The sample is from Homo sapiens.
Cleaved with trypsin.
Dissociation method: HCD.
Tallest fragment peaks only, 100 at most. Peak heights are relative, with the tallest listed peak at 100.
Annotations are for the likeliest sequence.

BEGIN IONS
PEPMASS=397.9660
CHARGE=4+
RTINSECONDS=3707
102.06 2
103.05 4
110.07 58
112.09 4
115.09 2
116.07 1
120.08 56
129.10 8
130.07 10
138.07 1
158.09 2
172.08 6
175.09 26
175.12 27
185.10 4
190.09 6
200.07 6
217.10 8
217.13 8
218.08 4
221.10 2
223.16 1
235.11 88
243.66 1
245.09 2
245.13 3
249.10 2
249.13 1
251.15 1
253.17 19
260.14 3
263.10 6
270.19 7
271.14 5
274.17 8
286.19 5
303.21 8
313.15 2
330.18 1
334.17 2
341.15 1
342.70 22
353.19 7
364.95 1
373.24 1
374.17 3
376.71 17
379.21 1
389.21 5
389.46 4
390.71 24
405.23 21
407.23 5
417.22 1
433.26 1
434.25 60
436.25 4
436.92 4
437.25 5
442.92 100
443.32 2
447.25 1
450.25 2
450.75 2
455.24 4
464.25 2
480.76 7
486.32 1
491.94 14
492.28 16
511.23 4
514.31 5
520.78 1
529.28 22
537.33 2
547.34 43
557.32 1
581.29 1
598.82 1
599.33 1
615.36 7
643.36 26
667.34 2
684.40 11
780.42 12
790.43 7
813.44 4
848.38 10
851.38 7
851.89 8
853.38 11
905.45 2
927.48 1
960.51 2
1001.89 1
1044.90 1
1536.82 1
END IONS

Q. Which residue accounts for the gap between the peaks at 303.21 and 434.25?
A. The peaks are 131.04 apart, matching methionine (M) with residue mass 131.04.

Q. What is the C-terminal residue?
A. It is arginine (R).

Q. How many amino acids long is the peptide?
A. The peptide is 12 residues long.

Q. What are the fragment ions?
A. 442.92: y(10)+++; 235.11: a(2); 434.25: y(3); 110.07: immonium H; 120.08: immonium F; 547.34: y(4); 175.12: y(1); 342.70: y(5)++; 529.28: y(8)++; 405.23: y(9)+++; 492.28: y(11)+++ iso1; 491.94: y(11)+++; 684.40: y(5); 303.21: y(2); 217.13: int(PF-CO); 274.17: y(4)++; 270.19: int(LR); 480.76: y(7)++; 353.19: y(8)+++; 263.10: b(2); 514.31: int(FLRP); 407.23: y(6)++; 286.19: y(2)-NH3; 813.44: y(6); 511.23: int(PFEH); 112.09: immonium R-NH3; 245.13: int(PF); 260.14: int(MK); 374.17: int(PFE); 102.06: immonium E; 905.45: b(7); 158.09: y(1)-NH3; 245.09: b(2)-H2O; 960.51: y(7); 251.15: int(HI); 417.22: y(3)-NH3; 598.82: y(9)-NH3++; 223.16: int(HI-CO)

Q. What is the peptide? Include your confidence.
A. DFLRPFEHIMKR - secure, 99%

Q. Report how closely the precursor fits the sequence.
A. By calculation the m/z is 397.9659, which means an error of +0.3 ppm.

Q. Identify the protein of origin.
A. Brefeldin A-inhibited guanine nucleotide-exchange protein 1 (ARFGEF1, Q9Y6D6), residues 1235 to 1246.

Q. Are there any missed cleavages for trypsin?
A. Cleavage was missed after K11, for a total of 1.

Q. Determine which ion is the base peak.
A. The peak at m/z 442.92 is the ion y(10)+++, which here means the last 10 residues (LRPFEHIMKR), charge 3+.